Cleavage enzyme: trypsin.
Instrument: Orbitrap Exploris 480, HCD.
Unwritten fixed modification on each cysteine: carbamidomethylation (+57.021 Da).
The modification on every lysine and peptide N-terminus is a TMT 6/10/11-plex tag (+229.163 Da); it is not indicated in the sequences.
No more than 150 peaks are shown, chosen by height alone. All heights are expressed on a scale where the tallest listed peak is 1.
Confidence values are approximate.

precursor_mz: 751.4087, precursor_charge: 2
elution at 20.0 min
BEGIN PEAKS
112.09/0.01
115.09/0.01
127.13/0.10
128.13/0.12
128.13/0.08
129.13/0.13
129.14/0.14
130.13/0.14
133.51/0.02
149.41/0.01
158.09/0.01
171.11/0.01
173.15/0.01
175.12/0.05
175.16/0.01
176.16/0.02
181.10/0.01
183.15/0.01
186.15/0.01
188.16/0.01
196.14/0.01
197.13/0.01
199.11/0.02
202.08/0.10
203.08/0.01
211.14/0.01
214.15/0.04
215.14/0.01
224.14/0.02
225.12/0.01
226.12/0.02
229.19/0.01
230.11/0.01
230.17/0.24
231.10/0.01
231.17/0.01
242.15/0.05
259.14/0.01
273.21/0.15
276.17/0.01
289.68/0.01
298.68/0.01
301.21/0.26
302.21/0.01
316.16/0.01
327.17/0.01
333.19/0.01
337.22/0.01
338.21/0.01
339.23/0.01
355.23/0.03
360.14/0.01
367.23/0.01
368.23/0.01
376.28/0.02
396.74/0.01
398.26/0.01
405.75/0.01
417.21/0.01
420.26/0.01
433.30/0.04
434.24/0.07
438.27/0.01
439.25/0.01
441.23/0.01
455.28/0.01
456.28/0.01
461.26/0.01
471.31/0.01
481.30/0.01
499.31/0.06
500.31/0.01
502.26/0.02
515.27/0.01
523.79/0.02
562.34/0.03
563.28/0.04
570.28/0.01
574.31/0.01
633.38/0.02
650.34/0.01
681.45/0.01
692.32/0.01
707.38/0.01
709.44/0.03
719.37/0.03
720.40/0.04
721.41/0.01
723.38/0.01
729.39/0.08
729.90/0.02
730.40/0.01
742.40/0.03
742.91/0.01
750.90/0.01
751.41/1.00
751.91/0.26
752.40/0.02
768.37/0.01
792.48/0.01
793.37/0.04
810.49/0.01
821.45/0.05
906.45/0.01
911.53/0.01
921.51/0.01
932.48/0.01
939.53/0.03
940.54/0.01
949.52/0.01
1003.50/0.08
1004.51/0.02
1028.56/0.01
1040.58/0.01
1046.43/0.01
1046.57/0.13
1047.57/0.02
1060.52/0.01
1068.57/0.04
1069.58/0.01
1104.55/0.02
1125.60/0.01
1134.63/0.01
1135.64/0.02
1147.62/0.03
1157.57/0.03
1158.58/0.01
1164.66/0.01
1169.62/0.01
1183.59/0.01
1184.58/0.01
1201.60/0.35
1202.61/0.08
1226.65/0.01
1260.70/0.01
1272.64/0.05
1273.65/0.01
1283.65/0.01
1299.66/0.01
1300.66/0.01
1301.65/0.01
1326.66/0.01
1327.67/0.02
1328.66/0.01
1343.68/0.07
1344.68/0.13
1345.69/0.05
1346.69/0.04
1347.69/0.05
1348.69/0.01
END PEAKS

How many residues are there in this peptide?
12 residues in total.

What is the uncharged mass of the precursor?
Neutral mass: 1500.803 Da; formula: (m/z − 1.00728) × 2.

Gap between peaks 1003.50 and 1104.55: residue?
The distance between the peaks is 101.05, which fits the residue mass of threonine (T), 101.05.

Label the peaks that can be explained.
175.12 y1 +R, 276.17 y2 +T, 333.19 y3 +G, 434.24 y4 +T, 563.28 y5 +E, 692.32 y6 +E, 793.37 y7 +T, 906.45 y8 +I, 1003.50 y9 +P, 502.26 y9++, 1104.55 y10 +T, 1201.60 y11 +P, 301.21 b1 +A, 398.26 b2 +P, 499.31 b3 +T, 709.44 b5 +PI, 810.49 b6 +T, 939.53 b7 +E, 1068.57 b8 +E, 1169.62 b9 +T, 1226.65 b10 +G, 158.09 y1-NH3, 259.14 y2-NH3, 316.16 y3-NH3, 417.21 y4-NH3, 1183.59 y11-H2O, 1184.58 y11-NH3, 481.30 b3-H2O, 792.48 b6-H2O, 921.51 b7-H2O, 273.21 a1, 471.31 a3, 681.45 a5, 911.53 a7, 1040.58 a8, 742.40 prec-H2O++, 751.41 prec++, 171.11 int. PT-CO, 181.10 int. PT-H2O, 183.15 int. PI-CO, 197.13 int. IT-H2O, 199.11 int. PT, 211.14 int. PI, 215.14 int. IT, 231.10 int. TE, 360.14 int. TEE, 441.23 int. PITE, 570.28 int. PITEE, 112.09 immonium R-NH3, 230.17 cleaved tag, 127.13 tag reporter, 128.13 tag reporter, 128.13 tag reporter, 129.13 tag reporter, 129.14 tag reporter, 130.13 tag reporter, 231.17 cleaved tag isotope, 302.21 b1 isotope, 500.31 b3 isotope, 742.91 prec-H2O++ isotope, 751.91 prec++ isotope, 940.54 b7 isotope, 1004.51 y9 isotope, 1069.58 b8 isotope, 1202.61 y11 isotope

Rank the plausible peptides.
* APTPITEETGTR (99%)